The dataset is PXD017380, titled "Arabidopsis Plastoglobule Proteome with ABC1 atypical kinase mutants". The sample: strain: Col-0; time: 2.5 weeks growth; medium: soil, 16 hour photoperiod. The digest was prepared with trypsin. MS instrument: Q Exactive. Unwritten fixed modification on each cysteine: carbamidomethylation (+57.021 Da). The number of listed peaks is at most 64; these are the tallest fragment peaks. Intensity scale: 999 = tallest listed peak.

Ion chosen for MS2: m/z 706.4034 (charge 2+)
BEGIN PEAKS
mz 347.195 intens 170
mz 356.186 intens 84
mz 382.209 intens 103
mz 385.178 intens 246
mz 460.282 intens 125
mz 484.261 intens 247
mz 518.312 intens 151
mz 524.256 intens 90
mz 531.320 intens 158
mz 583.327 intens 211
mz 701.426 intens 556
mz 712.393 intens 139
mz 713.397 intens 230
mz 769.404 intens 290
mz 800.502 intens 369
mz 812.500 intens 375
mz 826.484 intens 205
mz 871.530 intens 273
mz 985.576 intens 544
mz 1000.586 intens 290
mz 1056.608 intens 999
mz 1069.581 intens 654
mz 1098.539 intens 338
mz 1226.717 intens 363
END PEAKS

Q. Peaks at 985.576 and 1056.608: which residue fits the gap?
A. The difference is 71.032, which corresponds to alanine (A), residue mass 71.037.

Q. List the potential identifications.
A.
1. GQGIANAVGLALAEK, 0.99

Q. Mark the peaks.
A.
1056.608 y11
701.426 y7
985.576 y10
800.502 y8
1226.717 y13
871.530 y9
347.195 y3
531.320 y5
460.282 y4
524.256 b6-NH3